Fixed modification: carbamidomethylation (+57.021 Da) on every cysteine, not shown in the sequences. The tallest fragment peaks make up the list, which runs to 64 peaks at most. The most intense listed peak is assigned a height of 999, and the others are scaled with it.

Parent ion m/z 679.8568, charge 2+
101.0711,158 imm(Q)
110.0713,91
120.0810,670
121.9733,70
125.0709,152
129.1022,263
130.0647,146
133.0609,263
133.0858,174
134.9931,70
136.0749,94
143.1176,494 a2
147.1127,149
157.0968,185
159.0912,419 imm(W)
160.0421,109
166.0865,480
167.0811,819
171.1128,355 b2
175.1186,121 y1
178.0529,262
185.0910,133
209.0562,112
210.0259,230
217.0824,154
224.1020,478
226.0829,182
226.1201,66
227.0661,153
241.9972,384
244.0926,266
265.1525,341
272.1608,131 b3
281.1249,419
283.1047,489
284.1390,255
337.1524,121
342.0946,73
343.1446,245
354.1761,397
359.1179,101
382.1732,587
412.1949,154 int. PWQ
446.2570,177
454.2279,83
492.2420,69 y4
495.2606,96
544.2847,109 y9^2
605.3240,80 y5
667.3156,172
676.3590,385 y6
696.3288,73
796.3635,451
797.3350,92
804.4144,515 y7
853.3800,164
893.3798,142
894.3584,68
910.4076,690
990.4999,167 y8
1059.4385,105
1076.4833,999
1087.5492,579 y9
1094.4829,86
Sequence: GLTPWQALETSR (99%)
Elemental formula: C60H95N17O19 | Matched intensity: 23% | Cleavages seen: 8 of 11 | Residues the ladder does not order: G1-L2, E9-S11

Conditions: Digestion enzyme: trypsin. Tandem mass spectra were obtained on Orbitrap Fusion. The peak lists were processed by MaxQuant, which moves fragments of known charge to their 1+ m/z.